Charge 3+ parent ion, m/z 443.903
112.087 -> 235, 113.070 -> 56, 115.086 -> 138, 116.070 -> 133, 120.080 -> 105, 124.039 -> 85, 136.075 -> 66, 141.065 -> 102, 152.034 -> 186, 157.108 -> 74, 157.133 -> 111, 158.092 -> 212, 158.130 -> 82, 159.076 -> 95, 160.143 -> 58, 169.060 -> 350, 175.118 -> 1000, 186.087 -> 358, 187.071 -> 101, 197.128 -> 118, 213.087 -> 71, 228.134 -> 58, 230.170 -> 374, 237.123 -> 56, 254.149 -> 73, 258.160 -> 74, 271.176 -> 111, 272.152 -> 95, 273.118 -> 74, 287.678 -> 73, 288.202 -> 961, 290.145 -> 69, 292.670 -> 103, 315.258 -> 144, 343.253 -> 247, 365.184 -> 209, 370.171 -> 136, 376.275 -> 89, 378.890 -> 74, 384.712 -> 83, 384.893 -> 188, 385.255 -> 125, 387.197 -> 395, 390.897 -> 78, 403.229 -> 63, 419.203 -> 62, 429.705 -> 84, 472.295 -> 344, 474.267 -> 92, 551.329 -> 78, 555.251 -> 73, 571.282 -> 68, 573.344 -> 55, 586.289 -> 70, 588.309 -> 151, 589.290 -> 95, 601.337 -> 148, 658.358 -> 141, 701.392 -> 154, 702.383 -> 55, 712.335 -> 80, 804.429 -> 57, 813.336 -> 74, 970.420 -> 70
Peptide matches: {"[TMT6plex]-IEEGERPDR": "near certain, 99%"}
PTMs: a TMT 6/10/11-plex tag on the N-terminus | Formula: C52[13C]4H93N16[15N]O20 | Share of listed intensity explained: 43% | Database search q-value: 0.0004 | Organism: Homo sapiens | Measured neutral mass: 1328.687 Da | Order not shown by the fragments: none
Annotation: imm R-NH3 112.087, y1-H2O+ 157.108, y1-NH3+ 158.092, y1+ 175.118, whole tag 230.170, y4++ 272.152, y2-NH3+ 273.118, y2+ 290.145, a1+ 315.258, b1+ 343.253, y6++ 365.184, y3-NH3+ 370.171, y3+ 387.197, y7++ 429.705, b2+ 472.295, a3+ 573.344, b3+ 601.337, b4+ 658.358, y6-NH3+ 712.335, y8-NH3+ 970.420

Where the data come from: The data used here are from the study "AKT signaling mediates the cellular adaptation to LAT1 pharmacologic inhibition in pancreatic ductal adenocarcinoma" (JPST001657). Sample origin: Homo sapiens. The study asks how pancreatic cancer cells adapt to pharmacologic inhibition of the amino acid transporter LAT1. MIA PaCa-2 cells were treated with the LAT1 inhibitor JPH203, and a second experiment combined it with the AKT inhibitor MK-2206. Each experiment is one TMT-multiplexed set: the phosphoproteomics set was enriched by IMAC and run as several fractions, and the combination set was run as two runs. Experimental condition: strain: MIA PaCa-2; material: cells. The proteins had been digested by trypsin. The data come from Q Exactive.